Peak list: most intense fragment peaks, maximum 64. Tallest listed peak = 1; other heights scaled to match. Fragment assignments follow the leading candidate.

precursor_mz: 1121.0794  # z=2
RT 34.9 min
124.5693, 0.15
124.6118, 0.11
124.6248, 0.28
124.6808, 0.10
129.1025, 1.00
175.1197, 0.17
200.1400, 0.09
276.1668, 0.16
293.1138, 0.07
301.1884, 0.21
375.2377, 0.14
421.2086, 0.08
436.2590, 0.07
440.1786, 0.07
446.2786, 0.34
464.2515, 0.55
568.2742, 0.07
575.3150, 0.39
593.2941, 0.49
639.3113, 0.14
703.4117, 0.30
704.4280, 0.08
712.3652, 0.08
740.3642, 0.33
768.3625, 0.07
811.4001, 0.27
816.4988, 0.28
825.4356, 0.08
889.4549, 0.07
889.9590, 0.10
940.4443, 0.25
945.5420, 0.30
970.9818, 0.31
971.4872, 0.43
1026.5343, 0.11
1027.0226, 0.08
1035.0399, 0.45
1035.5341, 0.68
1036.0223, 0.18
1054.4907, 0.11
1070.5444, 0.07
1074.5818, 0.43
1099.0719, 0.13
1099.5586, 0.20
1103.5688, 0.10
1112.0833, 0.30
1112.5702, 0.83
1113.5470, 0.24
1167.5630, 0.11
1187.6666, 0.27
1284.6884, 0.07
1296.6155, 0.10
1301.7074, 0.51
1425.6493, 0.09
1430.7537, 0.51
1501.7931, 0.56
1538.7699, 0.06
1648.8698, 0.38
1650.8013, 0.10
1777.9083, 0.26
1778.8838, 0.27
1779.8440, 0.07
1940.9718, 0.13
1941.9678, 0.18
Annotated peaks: y1 = 175.1197; y2 = 276.1668; y3 = 375.2377; y4 = 446.2786; y5 = 575.3150; y6 = 703.4117; y7 = 816.4988; y8 = 945.5420; y9 = 1074.5818; y10 = 1187.6666; y11 = 1301.7074; y12 = 1430.7537; y13 = 1501.7931; y14 = 1648.8698; y15 = 1777.9083; y15²⁺ = 889.4549; y16 = 1940.9718; y16²⁺ = 970.9818; y17²⁺ = 1035.0399; y18²⁺ = 1070.5444; b3 = 301.1884; b4 = 464.2515; b5 = 593.2941; b6 = 740.3642; b7 = 811.4001; b8 = 940.4443; b9 = 1054.4907; b10 = 1167.5630; b11 = 1296.6155; b12 = 1425.6493; y11-NH3 = 1284.6884; y17-NH3²⁺ = 1026.5343; a4 = 436.2590; a6 = 712.3652; prec-H2O²⁺ = 1112.0833; prec-NH3²⁺ = 1112.5702; int AK = 200.1400; int YE = 293.1138; int KYE = 421.2086; int KYEF = 568.2742; y15²⁺ iso1 = 889.9590; y16²⁺ iso1 = 971.4872; y17²⁺ iso1 = 1035.5341; y16 iso1 = 1941.9678
Sequence: TAKYEFAENLEELKEAVTR [99%]
Mass error: +5.2 ppm | Intensity explained: 77% | Backbone bonds with an ion: 18 of 18 | Precursor neutral mass: 2240.144 Da

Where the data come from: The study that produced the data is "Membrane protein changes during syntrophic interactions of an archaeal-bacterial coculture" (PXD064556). Species listed for the study: Nitratidesulfovibrio vulgaris str. Hildenborough and Methanococcus maripaludis S2. Conditions of this sample: treatment: monoculture; material: whole cells; medium: CCMA medium, anaerobic, 37 °C; time: stationary phase. Proteins were subjected to digestion with trypsin. Instrument = Orbitrap Exploris 480; fragmentation = HCD.